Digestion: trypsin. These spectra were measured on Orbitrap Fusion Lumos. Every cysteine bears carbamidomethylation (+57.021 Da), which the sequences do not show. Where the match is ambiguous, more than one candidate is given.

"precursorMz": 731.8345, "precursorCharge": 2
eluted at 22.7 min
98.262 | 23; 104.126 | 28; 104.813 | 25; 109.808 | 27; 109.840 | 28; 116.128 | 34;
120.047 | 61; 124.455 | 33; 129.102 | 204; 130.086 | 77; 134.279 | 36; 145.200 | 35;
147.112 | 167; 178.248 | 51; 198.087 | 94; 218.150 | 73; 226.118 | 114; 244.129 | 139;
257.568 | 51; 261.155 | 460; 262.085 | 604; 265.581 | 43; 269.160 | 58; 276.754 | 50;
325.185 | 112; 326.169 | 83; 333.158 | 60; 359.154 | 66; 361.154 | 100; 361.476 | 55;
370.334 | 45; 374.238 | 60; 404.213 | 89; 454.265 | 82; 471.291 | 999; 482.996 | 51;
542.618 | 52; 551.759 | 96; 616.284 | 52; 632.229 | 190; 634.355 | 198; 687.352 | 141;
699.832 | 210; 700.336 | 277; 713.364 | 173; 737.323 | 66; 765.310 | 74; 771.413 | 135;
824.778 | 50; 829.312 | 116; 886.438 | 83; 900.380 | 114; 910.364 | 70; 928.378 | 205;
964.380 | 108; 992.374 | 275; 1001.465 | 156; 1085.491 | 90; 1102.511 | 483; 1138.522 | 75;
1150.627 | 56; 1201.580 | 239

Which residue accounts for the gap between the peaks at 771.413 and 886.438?
The spacing comes out at 115.025. That corresponds to aspartate (D), residue mass 115.027.

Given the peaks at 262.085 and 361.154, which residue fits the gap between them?
Taking the difference yields 99.069, in agreement with valine (V), residue mass 99.068.

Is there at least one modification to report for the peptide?
Yes - oxidation on M3.

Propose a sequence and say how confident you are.
1. GGM(ox)VTDDHYPLNK, probability 0.99

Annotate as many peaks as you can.
129.102 = y1-H2O+, 130.086 = y1-NH3+, 147.112 = y1+, 198.087 = b3-CH4SO+, 244.129 = y2-NH3+, 261.155 = y2+, 262.085 = b3+, 325.185 = internal-PLN, 333.158 = a4+, 361.154 = b4+, 374.238 = y3+, 454.265 = y4-NH3+, 471.291 = y4+, 551.759 = y9++, 634.355 = y5+, 699.832 = p-CH4SO++, 700.336 = p-CH4SO++ M+1, 765.310 = b8-CH4SO+, 771.413 = y6+, 829.312 = b8+, 886.438 = y7+, 928.378 = b9-CH4SO+, 964.380 = a9+, 992.374 = b9+, 1001.465 = y8+, 1085.491 = y9-NH3+, 1102.511 = y9+, 1201.580 = y10+

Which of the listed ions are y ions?
y1, y2, y3, y4, y5, y6, y7, y8, y9 and y10.